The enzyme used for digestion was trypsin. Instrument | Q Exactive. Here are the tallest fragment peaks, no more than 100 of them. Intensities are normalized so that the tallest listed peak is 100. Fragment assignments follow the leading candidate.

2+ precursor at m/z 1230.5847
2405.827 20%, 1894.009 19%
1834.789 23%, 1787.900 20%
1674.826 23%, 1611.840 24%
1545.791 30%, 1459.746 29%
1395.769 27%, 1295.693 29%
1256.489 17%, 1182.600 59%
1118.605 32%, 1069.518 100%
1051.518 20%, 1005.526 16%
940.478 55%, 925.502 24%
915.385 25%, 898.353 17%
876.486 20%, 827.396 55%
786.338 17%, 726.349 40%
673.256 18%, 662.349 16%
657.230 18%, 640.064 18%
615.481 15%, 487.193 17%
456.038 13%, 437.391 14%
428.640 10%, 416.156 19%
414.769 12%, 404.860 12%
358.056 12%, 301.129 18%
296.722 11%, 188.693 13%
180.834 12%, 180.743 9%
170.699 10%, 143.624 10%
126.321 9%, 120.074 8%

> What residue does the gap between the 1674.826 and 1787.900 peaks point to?
The separation is 113.074, consistent with leucine or isoleucine (L/I) at residue mass 113.084.

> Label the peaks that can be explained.
| m/z | ion |
|---|---|
| 301.129 | WN internal |
| 416.156 | b3+ |
| 487.193 | b4+ |
| 662.349 | y6-CH4SO+ |
| 673.256 | b6+ |
| 726.349 | y6+ |
| 786.338 | b7+ |
| 827.396 | y7+ |
| 876.486 | y8-CH4SO+ |
| 898.353 | b8-NH3+ |
| 915.385 | b8+ |
| 940.478 | y8+ |
| 1005.526 | y9-CH4SO+ |
| 1051.518 | y9-H2O+ |
| 1069.518 | y9+ |
| 1118.605 | y10-CH4SO+ |
| 1182.600 | y10+ |
| 1295.693 | y11+ |
| 1545.791 | y13+ |
| 1674.826 | y14+ |
| 1787.900 | y15+ |

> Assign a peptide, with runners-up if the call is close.
DWNAGELESYLIEITGDIFM(+15.99)K - 99%

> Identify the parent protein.
6-phosphogluconate dehydrogenase, decarboxylating (gnd, Q931R3), residues 220 to 240.

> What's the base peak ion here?
At m/z 1069.518 the ion is y9+, which denotes the last 9 residues (EITGDIFMK), charge 1+.

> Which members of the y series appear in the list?
y6, y7, y8, y9, y10, y11, y13, y14 and y15.

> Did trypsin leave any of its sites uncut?
No site was missed.